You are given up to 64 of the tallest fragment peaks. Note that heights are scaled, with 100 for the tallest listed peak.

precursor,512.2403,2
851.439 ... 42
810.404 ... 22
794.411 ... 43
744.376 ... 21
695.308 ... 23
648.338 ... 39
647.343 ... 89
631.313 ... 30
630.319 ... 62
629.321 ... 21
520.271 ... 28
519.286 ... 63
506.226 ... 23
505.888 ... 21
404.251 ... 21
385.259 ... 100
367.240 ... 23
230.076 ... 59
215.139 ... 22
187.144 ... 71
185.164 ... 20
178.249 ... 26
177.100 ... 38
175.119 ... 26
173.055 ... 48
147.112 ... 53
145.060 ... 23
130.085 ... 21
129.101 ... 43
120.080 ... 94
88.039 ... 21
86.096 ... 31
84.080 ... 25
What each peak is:
147.11	y1+ +K
404.25	y4+ +GTV
519.29	y5+ +D
647.34	y6+ +Q
794.41	y7+ +F
851.44	y8+ +G
173.06	b2+ +DG
230.08	b3+ +G
129.10	y1-H2O+
130.09	y1-NH3+
629.32	y6-H2O+
630.32	y6-NH3+
88.04	a1+
145.06	a2+
84.08	immonium K-NH3
120.08	immonium F
Putative IDs:
- DGGFQDGTVK | 99%
Molecular formula: C43H66N12O17
Precursor error: -0.8 ppm
Matched intensity: 56%
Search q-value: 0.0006
Neutral mass: 1022.466 Da

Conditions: Conditions of this sample: organism: Saccharomyces cerevisiae. Digestion protease: trypsin. Precursor fragmentation: HCD.